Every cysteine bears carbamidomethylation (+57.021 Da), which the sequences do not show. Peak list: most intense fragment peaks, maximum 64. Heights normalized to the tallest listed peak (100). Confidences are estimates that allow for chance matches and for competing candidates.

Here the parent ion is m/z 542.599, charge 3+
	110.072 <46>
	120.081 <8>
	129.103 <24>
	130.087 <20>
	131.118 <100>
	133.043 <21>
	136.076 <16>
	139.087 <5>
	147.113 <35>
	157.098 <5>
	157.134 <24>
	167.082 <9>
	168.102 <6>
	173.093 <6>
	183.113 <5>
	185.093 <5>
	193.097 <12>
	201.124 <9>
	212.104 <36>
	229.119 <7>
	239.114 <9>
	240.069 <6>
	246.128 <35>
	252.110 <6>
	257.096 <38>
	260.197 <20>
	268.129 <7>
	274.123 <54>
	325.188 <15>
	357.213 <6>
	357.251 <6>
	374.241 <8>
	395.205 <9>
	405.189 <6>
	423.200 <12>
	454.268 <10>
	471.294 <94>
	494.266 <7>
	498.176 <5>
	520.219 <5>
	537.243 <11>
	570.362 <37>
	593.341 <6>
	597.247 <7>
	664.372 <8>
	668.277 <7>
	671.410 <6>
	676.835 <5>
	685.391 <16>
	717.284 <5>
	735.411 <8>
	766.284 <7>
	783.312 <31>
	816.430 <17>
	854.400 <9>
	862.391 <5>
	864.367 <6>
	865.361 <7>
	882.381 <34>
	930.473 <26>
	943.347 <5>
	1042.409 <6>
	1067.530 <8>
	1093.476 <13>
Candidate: ICPSTHNMDVPNIK
Conf.: confident
Close rivals: nothing close
PTMs: only the fixed ones | Formula: C68H112N20O22S2 | Calculated monoisotopic mass: 1624.7701 Da | Share of listed intensity explained: 57% | Backbone bonds with an ion: 10 of 13 | Observed mass: 1624.775 Da
Labelled peaks:
mz,ion
471.294,y_4
274.123,b_2
110.072,imm. H
570.362,y_5
212.104,int. PN
147.113,y_1
246.128,a_2
930.473,y_8
129.103,y_1-18
133.043,imm. C(cam)
130.087,y_1-17
260.197,y_2
816.430,y_7
685.391,y_6
325.188,int. PNI
423.200,int. PSTH
537.243,int. PSTHN
454.268,y_4-17
239.114,int. TH
167.082,int. PS-18
374.241,y_3
1067.530,y_9
252.110,int. HN
357.213,y_3-17
676.835,y_12^2
498.176,int. HNMD
157.098,int. PS-28
185.093,int. PS

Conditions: In terms of species, the sample is from Homo sapiens. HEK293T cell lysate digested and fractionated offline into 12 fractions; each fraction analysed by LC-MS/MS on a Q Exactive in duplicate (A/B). Tandem mass spectra were obtained by HCD.